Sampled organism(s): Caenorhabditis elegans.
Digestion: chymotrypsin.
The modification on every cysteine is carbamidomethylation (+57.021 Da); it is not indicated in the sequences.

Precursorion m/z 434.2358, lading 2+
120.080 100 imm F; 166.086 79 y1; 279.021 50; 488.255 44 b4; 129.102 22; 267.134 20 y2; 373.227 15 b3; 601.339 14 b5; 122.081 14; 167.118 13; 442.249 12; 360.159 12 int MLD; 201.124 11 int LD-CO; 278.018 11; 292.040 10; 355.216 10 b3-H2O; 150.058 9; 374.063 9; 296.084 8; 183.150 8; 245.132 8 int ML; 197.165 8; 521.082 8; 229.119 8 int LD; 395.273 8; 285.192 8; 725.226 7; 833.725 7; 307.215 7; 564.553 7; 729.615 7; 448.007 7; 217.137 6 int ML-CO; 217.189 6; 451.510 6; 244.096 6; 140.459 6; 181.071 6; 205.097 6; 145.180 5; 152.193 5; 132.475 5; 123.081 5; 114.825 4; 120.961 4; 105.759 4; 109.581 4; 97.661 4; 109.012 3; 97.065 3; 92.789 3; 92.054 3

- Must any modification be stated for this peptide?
  No, none to report.

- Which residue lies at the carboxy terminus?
  F (phenylalanine).

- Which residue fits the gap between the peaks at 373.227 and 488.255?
  Delta = 115.028; match: aspartate (D) (residue mass 115.027).

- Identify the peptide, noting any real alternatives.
  KMLDITF, probability 0.98

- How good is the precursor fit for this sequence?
  Since the calculated m/z is 434.2359, the error works out to -0.1 ppm.

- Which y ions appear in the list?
  y1 and y2.